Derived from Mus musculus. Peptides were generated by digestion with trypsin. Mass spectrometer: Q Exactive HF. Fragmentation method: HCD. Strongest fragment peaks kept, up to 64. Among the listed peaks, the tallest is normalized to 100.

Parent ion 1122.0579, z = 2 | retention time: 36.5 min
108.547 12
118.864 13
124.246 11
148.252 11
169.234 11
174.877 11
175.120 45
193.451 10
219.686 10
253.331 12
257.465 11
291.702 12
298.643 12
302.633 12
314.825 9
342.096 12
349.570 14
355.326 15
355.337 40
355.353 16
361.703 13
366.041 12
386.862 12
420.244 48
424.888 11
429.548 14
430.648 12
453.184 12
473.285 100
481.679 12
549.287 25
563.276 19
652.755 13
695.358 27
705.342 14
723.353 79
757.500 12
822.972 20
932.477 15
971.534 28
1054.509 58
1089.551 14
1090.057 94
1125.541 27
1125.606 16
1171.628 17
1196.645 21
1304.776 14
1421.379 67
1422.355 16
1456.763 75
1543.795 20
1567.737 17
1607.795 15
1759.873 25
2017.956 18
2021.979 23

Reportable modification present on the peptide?
Yes, list a TMTpro tag on the N-terminus and oxidation on M9.

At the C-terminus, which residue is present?
Arginine (R).

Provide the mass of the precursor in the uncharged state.
By the relation M = (m/z − 1.00728) × 2, M is 2242.101 Da.

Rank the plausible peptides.
(tmtpro)-DESSPYAAM(ox)LAAQDVAQR
P(correct): 99%

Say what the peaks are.
y1+ 175.120, b1+ 420.244, internal-YAAM(ox) 453.184, y4+ 473.285, b2+ 549.287, a4+ 695.358, b4-H2O+ 705.342, b4+ 723.353, y9+ 971.534, b7+ 1054.509, parent-CH4SO++ 1090.057, b8+ 1125.541, y11-CH4SO+ 1125.606, y12-CH4SO+ 1196.645, y14-CH4SO+ 1456.763, y15-CH4SO+ 1543.795, y15+ 1607.795, y17-CH4SO+ 1759.873